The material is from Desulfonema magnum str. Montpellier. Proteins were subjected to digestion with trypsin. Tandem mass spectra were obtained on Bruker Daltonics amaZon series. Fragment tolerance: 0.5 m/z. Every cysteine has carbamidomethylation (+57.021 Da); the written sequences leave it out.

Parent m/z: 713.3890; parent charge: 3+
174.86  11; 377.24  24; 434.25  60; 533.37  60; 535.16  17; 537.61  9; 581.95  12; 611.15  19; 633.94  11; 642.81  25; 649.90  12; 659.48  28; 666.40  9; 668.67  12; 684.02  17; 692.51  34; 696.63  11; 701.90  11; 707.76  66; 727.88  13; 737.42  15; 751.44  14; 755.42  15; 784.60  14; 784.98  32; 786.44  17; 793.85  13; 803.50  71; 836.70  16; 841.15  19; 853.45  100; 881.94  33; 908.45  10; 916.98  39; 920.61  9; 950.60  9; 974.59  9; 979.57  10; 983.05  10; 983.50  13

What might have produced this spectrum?
EGIASILAVPIVTAGNVVGAMR
Certainty: very strong

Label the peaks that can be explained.
377.24 = y3; 434.25 = y4; 533.37 = y5; 803.50 = y8; 642.81 = y13^2+; 692.51 = y14^2+; 727.88 = y15^2+; 784.60 = y16^2+; 841.15 = y17^2+; 755.42 = b8; 668.67 = b14^2+; 853.45 = b18^2+; 881.94 = b19^2+; 916.98 = b20^2+; 786.44 = y8-NH3; 633.94 = y13-H2O^2+; 666.40 = b7-H2O; 737.42 = b8-H2O; 659.48 = b14-H2O^2+; 707.76 = prec-H2O^3+

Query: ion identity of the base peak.
m/z 853.45: b18^2+, the first 18 residues (EGIASILAVPIVTAGNVV), charge 2+.

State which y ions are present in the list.
y3, y4, y5, y8, y13, y14, y15, y16 and y17.

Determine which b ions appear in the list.
b8, b14, b18, b19 and b20.